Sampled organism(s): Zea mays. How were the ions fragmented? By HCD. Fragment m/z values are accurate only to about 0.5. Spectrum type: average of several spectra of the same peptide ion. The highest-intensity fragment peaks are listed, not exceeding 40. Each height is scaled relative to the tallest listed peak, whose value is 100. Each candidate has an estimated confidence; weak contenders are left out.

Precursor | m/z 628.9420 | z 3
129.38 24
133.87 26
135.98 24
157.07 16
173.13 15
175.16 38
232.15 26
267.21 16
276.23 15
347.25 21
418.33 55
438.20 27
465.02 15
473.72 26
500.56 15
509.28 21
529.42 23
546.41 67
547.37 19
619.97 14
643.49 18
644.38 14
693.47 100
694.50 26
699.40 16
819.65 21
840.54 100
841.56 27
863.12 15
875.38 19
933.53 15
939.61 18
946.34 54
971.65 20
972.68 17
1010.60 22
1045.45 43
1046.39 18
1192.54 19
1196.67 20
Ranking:
* C(+57.02)SSC(+57.02)GHGEAVFFQATAR, probability 99%
Annotation: 175.16 -> y1 | 347.25 -> y3 | 418.33 -> y4 | 438.20 -> b8^2+ | 473.72 -> b9^2+ | 529.42 -> y5-NH3 | 546.41 -> y5 | 547.37 -> y5 13C | 693.47 -> y6 | 694.50 -> y6 13C | 819.65 -> y15^2+ | 840.54 -> y7 | 841.56 -> y7 13C | 863.12 -> y16^2+ | 875.38 -> b8 | 939.61 -> y8 | 946.34 -> b9 | 1010.60 -> y9 | 1045.45 -> b10 | 1046.39 -> b10 13C | 1192.54 -> b11 | 1196.67 -> y11